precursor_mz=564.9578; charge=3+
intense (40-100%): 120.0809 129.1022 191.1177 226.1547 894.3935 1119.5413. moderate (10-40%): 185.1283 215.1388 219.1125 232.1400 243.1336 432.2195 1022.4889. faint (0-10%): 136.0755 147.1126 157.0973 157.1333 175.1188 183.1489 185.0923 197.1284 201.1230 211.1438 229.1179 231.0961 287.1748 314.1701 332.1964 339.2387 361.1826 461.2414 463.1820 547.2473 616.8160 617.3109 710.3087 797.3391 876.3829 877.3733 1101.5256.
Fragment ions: {"120.0809": "immonium F", "136.0755": "immonium Y", "157.0973": "PS-CO internal", "157.1333": "AL-CO internal", "175.1188": "y1", "183.1489": "IP-CO internal", "185.0923": "PS internal", "185.1283": "AL internal", "191.1177": "a2", "211.1438": "IP internal", "215.1388": "LE-CO internal", "219.1125": "b2", "226.1547": "PK internal", "232.1400": "y2", "243.1336": "LE internal", "314.1701": "ALE internal", "332.1964": "b3", "339.2387": "IPK internal", "361.1826": "y3", "432.2195": "y4", "461.2414": "b4", "463.1820": "PSYD internal", "547.2473": "y5", "616.8160": "y11++", "710.3087": "y6", "797.3391": "y7", "876.3829": "y8-H2O", "877.3733": "y8-NH3", "894.3935": "y8", "1022.4889": "y9", "1101.5256": "y10-H2O", "1119.5413": "y10"}
Assignment: FALEIPKPSYDAEGR
Confidence in the match: almost certain, 99%
Other contenders: none
Calculated mass: 1691.8519 Da
Share of listed intensity explained: 87%
Cleavages seen: 13 of 14
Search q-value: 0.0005
Precursor neutral mass: 1691.852 Da

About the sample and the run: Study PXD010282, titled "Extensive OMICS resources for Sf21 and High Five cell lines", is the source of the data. The study's record names Spodoptera frugiperda and Trichoplusia ni. Conditions of this sample: strain: Sf21; material: cells; extract: tryptic peptides, high pH reversed-phase prefractionated; method: MaxQuant Andromeda peak list, HCD FTMS. For digestion, trypsin was used. Peaks come from MaxQuant's processed lists, in which most multiply charged fragments are given as 1+.